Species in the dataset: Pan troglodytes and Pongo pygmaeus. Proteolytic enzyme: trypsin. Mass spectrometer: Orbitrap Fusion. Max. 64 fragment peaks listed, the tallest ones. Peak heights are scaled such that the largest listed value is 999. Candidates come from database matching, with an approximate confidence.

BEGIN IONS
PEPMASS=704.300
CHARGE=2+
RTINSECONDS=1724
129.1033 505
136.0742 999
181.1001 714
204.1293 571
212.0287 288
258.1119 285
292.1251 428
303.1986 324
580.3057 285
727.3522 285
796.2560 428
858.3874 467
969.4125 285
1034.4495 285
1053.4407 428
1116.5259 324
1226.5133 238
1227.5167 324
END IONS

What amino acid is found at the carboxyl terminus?
Lysine, K.

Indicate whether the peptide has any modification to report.
Yes - oxidation on M6.

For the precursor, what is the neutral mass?
The m/z less the proton mass (1.00728), all multiplied by 2, is 1406.585 Da.

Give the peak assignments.
204.1293 y2 | 303.1986 y3 | 580.3057 y5 | 727.3522 y6 | 858.3874 y7 | 292.1251 b2 | 969.4125 y8-H2O | 1226.5133 y10-H2O | 1227.5167 y10-NH3 | 136.0742 Y immonium

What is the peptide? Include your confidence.
YQEEMM[Oxidation]NYVGK
Assignment confidence: 90%
Lower-ranked matches: YQEEM[Oxidation]MNYVGK (10%)
These differ only in where the modification sits.

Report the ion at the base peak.
m/z: 136.0742 | Ion: Y immonium | Description: the immonium ion of tyrosine

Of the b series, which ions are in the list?
b2.

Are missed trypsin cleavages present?
Count: 0.